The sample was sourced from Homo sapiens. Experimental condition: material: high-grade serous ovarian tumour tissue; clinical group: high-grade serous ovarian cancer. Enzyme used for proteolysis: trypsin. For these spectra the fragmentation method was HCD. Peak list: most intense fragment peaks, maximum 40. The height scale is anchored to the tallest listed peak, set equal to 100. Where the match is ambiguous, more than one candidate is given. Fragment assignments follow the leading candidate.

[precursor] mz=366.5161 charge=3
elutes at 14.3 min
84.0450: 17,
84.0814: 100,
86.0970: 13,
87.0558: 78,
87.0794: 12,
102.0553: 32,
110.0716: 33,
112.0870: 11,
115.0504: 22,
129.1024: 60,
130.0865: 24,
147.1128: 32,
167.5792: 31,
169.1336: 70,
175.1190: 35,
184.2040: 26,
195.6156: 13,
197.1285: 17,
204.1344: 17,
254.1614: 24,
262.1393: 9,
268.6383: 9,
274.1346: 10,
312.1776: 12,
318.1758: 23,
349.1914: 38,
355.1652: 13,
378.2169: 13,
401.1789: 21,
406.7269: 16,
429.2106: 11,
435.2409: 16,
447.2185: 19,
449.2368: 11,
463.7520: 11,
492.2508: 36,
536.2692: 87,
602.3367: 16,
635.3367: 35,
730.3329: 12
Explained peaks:
immonium K-NH3 84.0814
a_1 87.0558
y_1-H2O 129.1024
y_9(2+) 492.2508
immonium E 102.0553
y_1 147.1128
y_1-NH3 130.0865
y_3 318.1758
y_4 447.2185
immonium E-H2O 84.0450
y_2 204.1344
y_7 730.3329
immonium R-NH3 112.0870
y_4-H2O 429.2106
Possible identities:
* NPRPGEENGK - 0.99
Modified residues: none
Elemental formula: C44H72N16O17
Calculated monoisotopic mass: 1096.5261 Da
Share of listed intensity explained: 44%
Bonds covered: 6 of 9
Species: Homo sapiens
Precursor neutral mass: 1096.526 Da
Order not fixed by the main ion series: P2-R3, P4-E6